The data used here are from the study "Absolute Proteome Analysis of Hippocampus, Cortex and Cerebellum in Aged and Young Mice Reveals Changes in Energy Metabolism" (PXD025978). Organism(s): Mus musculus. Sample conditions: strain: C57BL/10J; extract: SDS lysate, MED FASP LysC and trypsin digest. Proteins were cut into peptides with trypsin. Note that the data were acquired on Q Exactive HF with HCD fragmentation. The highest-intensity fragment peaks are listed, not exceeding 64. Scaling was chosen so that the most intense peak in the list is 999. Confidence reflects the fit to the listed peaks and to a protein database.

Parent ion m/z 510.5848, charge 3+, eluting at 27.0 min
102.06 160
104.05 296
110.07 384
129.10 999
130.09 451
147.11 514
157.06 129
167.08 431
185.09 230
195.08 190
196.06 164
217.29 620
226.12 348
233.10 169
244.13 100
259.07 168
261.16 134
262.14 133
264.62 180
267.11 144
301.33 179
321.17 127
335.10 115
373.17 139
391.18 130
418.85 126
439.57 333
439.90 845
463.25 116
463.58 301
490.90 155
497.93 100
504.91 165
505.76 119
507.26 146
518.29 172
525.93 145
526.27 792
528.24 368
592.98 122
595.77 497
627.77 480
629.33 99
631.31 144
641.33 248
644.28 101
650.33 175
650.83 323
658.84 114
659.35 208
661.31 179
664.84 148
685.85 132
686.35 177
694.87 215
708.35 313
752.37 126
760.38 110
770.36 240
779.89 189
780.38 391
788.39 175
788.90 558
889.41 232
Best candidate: NSMRATVELHEDK
Probability: 99%
Modified residues: none
Formula: C62H104N20O23S
Error: +1.4 ppm
Matched intensity: 36%
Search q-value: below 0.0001
Protein: [Pyruvate dehydrogenase (acetyl-transferring)] kinase isozyme 3, mitochondrial (Pdk3, Q922H2)
Protein positions: 251-263
Neutral mass: 1528.733 Da
Order not fixed by the main ion series: M3-T6
Peak annotations:
y1	147.11
y2	262.14
y3	391.18
y4	528.24
y4 2+	264.62
y5	641.33
y5 2+	321.17
y6	770.36
y11 2+	664.84
y12 2+	708.35
b6	661.31
b7	760.38
b8	889.41
y1-H2O	129.10
y1-NH3	130.09
y2-H2O	244.13
y3-H2O	373.17
y6-H2O	752.37
b6-NH3	644.28
precursor-NH3 3+	504.91
immonium E	102.06
immonium M	104.05
immonium H	110.07